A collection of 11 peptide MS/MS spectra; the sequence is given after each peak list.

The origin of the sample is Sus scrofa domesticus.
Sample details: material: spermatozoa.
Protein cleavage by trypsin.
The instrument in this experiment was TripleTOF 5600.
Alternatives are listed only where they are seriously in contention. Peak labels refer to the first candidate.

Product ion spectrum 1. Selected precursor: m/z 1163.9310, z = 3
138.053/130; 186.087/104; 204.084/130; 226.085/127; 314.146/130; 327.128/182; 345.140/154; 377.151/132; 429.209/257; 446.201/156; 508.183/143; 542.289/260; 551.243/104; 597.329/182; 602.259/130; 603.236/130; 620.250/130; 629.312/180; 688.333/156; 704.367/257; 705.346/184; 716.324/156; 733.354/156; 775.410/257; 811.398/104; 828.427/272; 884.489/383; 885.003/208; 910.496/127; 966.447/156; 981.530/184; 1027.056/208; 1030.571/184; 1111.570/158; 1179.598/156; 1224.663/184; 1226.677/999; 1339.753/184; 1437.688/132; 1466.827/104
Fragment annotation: 1226.677 is y(12), 884.489 is y(17)++, 828.427 is b(8)-H2O, 429.209 is int. PPSF, 704.367 is y(6), 775.410 is y(7), 1027.056 is y(20)++, 1030.571 is y(10), 1339.753 is y(13), 327.128 is b(3)-H2O, 733.354 is b(7), 716.324 is b(7)-NH3, 1179.598 is b(11), 345.140 is b(3), 1437.688 is b(13), 602.259 is b(6)-H2O, 603.236 is b(6)-NH3, 226.085 is b(2)-H2O
Sequence: ENTFGAILYLGEEPTSPPSFLPVGVVASHYAVK
Confidence in the match: 0.90

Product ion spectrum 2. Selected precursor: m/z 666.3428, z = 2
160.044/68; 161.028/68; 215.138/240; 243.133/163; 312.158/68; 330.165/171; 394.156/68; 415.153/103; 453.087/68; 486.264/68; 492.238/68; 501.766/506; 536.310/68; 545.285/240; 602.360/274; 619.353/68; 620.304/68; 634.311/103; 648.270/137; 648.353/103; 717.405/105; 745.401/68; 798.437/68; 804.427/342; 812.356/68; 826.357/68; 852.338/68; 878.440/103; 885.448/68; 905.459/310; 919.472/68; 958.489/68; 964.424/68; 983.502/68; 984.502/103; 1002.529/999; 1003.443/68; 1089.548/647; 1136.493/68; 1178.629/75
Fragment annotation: 1002.529 is y(9), 1089.548 is y(10), 501.766 is y(9)++, 804.427 is y(7), 905.459 is y(8), 602.360 is y(5), 215.138 is a(2), 545.285 is y(10)++, 330.165 is b(3), 243.133 is b(2), 984.502 is y(9)-H2O, 312.158 is b(3)-H2O
Sequence: ELSPTSDTNLVR
Confidence in the match: 0.90

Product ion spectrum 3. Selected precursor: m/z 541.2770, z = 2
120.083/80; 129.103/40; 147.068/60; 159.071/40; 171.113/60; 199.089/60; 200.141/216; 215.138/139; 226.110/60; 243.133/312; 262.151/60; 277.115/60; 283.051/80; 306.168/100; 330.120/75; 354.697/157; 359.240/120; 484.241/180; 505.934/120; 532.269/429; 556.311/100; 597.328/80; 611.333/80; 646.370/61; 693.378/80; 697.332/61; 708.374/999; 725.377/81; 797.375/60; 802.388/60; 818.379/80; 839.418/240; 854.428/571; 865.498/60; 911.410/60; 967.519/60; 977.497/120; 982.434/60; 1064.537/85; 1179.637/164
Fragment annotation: 708.374 is y(6), 532.269 is prec-H2O++, 243.133 is b(2), 839.418 is y(7), 354.697 is y(6)++, 215.138 is a(2), 359.240 is y(3), 306.168 is y(5)++, 611.333 is y(5), 818.379 is b(7)-H2O
Sequence: ELMPHDLAR
Confidence in the match: 0.95

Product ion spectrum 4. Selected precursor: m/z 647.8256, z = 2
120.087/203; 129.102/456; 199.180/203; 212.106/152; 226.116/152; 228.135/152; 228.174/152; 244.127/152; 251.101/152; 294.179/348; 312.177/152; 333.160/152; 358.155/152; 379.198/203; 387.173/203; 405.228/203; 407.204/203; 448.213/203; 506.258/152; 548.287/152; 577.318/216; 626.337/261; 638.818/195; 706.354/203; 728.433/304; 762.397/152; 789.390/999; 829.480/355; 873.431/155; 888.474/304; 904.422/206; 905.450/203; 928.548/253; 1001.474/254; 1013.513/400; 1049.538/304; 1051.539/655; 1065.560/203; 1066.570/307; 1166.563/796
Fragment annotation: 789.390 is y(6), 1166.563 is y(9), 1051.539 is y(8), 129.102 is y(1)-H2O, 294.179 is y(2), 888.474 is y(7), 626.337 is y(5), 1001.474 is b(8), 379.198 is a(3), 638.818 is prec-H2O++, 873.431 is b(7), 226.116 is b(2)-H2O, 244.127 is b(2), 333.160 is int. GFQ, 506.258 is b(4)
Sequence: KDYVYGFQFK
Confidence in the match: 0.99

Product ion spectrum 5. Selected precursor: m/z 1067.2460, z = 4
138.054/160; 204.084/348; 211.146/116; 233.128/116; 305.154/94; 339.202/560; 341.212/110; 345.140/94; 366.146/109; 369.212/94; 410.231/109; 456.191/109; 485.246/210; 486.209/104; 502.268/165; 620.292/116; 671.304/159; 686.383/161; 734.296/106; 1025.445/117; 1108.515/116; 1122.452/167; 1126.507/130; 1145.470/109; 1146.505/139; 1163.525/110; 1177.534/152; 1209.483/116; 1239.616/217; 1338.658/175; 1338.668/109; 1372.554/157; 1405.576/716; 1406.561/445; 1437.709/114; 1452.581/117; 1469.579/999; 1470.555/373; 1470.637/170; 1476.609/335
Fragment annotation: 1469.579 is y(12), 1405.576 is y(12)-CH4SO, 339.202 is int. PLQ, 1476.609 is y(13)-CH4SO, 1239.616 is b(11), 485.246 is y(3), 1338.658 is b(12), 1122.452 is y(9), 502.268 is int. PLQY, 686.383 is int. PLQYLA, 671.304 is y(5), 1372.554 is y(11), 1126.507 is b(10), 1025.445 is b(9), 1452.581 is y(12)-NH3, 1209.483 is y(10), 620.292 is b(11)++, 1108.515 is b(10)-H2O, 1437.709 is b(13), 1145.470 is y(10)-CH4SO, 734.296 is b(7), 345.140 is int. ASDA
Sequence: LTDADAM[Oxidation]KYTIVVSATASDAAPLQYLAPYSGC[Carbamidomethyl]SM[Oxidation]GEYFR
Confidence in the match: 0.90

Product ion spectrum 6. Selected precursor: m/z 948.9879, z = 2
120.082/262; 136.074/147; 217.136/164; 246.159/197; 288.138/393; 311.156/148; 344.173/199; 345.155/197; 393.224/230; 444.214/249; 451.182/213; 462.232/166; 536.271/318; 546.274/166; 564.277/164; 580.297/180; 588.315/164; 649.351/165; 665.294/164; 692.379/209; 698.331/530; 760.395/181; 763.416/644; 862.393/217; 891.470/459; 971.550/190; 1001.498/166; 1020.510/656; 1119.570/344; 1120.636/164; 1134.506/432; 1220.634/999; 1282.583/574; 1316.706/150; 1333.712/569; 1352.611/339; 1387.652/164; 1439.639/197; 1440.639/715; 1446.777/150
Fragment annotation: 1220.634 is y(11), 1020.510 is y(9), 763.416 is y(7), 1333.712 is y(12), 891.470 is y(8), 1119.570 is y(10), 536.271 is a(5), 120.082 is imm. F, 393.224 is y(3), 451.182 is b(4), 692.379 is y(6), 246.159 is y(2), 760.395 is b(7)-H2O, 564.277 is b(5), 1446.777 is y(13), 1316.706 is y(12)-NH3, 136.074 is imm. Y
Sequence: GYTELLTVEQALADFAR
Confidence in the match: 0.99

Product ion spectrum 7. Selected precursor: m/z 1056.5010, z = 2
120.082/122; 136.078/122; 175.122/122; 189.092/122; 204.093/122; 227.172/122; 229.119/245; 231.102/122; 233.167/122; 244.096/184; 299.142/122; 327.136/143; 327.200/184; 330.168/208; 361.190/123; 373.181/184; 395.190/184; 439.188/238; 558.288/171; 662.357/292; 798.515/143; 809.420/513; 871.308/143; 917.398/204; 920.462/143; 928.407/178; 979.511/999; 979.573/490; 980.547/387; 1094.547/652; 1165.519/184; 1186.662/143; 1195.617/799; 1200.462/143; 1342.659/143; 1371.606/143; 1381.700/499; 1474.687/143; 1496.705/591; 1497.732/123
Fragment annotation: 1195.617 is y(10), 1094.547 is y(9), 1496.705 is y(12), 809.420 is y(6), 1381.700 is y(11), 662.357 is y(5), 229.119 is b(2), 330.168 is b(3), 917.398 is b(8), 120.082 is imm. F, 175.122 is y(1)
Sequence: LDTATNDWTDGIFSTLWR
Confidence in the match: 0.99

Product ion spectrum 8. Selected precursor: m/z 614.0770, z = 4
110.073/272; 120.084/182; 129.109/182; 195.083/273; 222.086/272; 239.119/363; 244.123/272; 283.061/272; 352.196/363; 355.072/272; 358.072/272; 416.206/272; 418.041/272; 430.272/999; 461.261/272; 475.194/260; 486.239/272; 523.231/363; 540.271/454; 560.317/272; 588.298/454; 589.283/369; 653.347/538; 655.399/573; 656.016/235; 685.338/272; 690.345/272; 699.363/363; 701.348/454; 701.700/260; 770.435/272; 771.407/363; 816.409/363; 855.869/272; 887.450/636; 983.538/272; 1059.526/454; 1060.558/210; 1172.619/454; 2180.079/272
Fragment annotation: 653.347 is y(5), 1059.526 is y(8), 1172.619 is y(9), 352.196 is b(3), 523.231 is y(4)-NH3, 699.363 is y(11)-NH3++, 816.409 is y(6), 110.073 is imm. H
Sequence: THIHPPLNENKIDKYLYAMR
Confidence in the match: 0.90

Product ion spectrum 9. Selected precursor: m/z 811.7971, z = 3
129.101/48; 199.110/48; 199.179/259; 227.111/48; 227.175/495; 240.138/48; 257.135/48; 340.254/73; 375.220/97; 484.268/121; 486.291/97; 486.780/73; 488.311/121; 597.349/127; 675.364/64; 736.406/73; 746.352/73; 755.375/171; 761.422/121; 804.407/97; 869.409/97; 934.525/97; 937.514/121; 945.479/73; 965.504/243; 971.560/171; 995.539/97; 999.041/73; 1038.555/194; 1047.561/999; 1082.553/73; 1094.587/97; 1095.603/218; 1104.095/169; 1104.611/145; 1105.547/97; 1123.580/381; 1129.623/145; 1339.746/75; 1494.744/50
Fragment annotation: 1047.561 is y(19)++, 227.175 is b(2), 199.179 is a(2), 1095.603 is y(20)-NH3++, 1038.555 is y(19)-H2O++, 971.560 is y(8), 1104.095 is y(20)++, 1129.623 is y(10), 488.311 is y(4), 761.422 is y(6), 375.220 is y(3), 486.291 is y(8)++, 934.525 is y(17)++, 995.539 is b(9), 1339.746 is y(12), 340.254 is b(3), 736.406 is y(20)+++, 999.041 is y(18)++, 129.101 is y(1)-H2O
Sequence: ILIPEGTRDVPLGTPLC[Carbamidomethyl]IIVEK
Confidence in the match: 0.99

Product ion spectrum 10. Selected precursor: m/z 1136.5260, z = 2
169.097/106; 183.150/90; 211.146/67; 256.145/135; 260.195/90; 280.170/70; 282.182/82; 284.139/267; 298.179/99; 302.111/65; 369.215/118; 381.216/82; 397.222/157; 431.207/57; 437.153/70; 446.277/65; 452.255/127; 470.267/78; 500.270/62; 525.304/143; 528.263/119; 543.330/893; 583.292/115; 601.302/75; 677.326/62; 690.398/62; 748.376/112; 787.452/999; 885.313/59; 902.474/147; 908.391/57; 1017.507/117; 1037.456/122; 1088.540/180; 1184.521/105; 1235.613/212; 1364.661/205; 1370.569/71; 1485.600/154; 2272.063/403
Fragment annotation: 787.452 is y(6), 543.330 is y(4), 2272.063 is prec, 284.139 is int. PW, 1235.613 is y(10), 1364.661 is y(11), 1088.540 is y(9), 397.222 is int. PWL, 1485.600 is b(13), 902.474 is y(7), 256.145 is int. PW-CO, 452.255 is b(5)-H2O, 1037.456 is b(9), 528.263 is int. PFPW, 369.215 is b(4), 1017.507 is y(8), 583.292 is b(6)-H2O, 748.376 is b(7), 169.097 is b(2), 1184.521 is b(10), 298.179 is int. PIS, 183.150 is int. PI-CO, 260.195 is y(2), 282.182 is b(3), 470.267 is b(5), 601.302 is b(6), 1370.569 is b(12), 437.153 is int. FC[Carbamidomethyl]E, 211.146 is int. PI, 446.277 is y(3), 690.398 is y(5), 908.391 is b(8), 431.207 is int. FPW
Sequence: APISTMFC[Carbamidomethyl]EFADDPFPWLK
Confidence in the match: 0.98

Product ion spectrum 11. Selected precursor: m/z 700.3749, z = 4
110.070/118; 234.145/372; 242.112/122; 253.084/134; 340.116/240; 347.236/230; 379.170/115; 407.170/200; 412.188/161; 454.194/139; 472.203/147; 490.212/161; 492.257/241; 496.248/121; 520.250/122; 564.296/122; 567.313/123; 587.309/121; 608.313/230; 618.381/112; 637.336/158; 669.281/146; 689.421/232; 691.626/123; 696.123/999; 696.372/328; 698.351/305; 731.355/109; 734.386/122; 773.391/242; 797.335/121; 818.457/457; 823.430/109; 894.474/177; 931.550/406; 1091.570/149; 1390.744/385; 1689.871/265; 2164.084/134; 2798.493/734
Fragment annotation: 696.123 is prec-NH3++++, 818.457 is y(8), 931.550 is y(9), 234.145 is y(2), 696.372 is prec-NH3++++ M+1, 1689.871 is b(16)-H2O, 689.421 is y(7), 347.236 is y(3), 407.170 is b(4)-NH3, 1091.570 is y(10), 2164.084 is b(20)-NH3, 520.250 is b(5)-NH3, 734.386 is b(7)-NH3, 110.070 is imm. H, 618.381 is y(6)
Sequence: QGTHITIVSHSRPVGHC[Carbamidomethyl]LEAATVLSK
Confidence in the match: 0.90